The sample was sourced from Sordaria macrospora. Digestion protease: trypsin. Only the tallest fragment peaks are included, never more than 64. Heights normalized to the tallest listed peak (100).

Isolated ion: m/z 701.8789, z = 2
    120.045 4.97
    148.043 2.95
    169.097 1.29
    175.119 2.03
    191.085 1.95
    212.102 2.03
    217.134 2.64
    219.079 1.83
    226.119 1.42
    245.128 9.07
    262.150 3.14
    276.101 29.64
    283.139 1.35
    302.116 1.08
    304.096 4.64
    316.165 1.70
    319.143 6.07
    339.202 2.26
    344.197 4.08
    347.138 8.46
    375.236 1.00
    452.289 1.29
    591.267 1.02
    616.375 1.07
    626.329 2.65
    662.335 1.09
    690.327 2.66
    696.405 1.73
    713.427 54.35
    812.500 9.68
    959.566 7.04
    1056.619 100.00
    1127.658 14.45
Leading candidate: AGM[Oxidation]APFVPQLLSR, probability 99%
Modifications: oxidation on M3; Formula: C63H103N17O17S; Calculated monoisotopic mass: 1401.7439 Da; Backbone bonds with an ion: 9 of 12; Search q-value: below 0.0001; Protein: Importin N-terminal domain-containing protein (SMACR_02551, A0A8S8ZGY0); Protein positions: 791-803
Marked peaks: 1056.619 is y9; 713.427 is y6; 276.101 is b3; 1127.658 is y10; 812.500 is y7; 245.128 is y2-NH3; 347.138 is b4; 959.566 is y8; 319.143 is a4; 344.197 is int(PFV); 262.150 is y2; 690.327 is b7; 626.329 is b7-CH4SO; 339.202 is int(PQL); 175.119 is y1; 212.102 is b3-CH4SO; 191.085 is int(M[Oxidation]A-CO); 219.079 is int(M[Oxidation]A); 696.405 is y6-NH3; 316.165 is int(APF); 226.119 is int(PQ); 283.139 is b4-CH4SO; 169.097 is int(AP); 452.289 is int(PQLL); 662.335 is a7; 616.375 is y5; 375.236 is y3